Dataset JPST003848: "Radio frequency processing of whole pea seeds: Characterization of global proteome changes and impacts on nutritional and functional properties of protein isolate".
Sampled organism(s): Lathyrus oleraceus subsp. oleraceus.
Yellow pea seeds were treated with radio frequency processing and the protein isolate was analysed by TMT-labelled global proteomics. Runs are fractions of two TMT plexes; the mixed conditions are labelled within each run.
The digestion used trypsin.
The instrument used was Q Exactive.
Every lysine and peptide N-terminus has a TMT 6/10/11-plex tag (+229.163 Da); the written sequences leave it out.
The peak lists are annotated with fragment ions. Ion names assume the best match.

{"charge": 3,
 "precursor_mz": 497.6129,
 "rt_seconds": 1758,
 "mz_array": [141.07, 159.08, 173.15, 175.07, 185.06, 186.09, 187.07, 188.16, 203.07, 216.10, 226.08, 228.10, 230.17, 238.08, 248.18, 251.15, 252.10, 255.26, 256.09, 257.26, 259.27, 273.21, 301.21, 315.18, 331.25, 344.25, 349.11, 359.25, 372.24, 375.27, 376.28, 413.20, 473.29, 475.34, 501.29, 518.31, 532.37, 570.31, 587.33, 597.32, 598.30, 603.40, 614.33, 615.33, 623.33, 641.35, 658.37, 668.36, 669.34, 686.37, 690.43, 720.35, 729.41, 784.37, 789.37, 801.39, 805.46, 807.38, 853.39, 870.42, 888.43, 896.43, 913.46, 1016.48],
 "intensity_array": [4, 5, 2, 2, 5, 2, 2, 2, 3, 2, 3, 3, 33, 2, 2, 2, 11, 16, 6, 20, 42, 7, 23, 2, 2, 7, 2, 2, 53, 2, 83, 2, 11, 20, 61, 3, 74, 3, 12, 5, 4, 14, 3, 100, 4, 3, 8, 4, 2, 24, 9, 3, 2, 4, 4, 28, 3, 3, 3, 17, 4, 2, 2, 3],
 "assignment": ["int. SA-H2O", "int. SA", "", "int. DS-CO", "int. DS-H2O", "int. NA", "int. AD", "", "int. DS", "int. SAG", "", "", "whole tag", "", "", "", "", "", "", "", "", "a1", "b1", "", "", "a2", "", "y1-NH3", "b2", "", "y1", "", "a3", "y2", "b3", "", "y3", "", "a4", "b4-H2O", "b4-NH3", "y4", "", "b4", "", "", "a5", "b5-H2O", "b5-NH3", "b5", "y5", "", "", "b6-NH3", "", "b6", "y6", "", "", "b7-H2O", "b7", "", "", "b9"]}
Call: AAENADSAGVK
Est. probability: 99%
PTMs: only the fixed ones | Chemical formula: C57[13C]8H109N15[15N]2O22 | Theoretical neutral mass: 1489.8142 Da | Share of listed intensity explained: 80% | Observed mass: 1489.817 Da | Order not fixed by the main ion series: none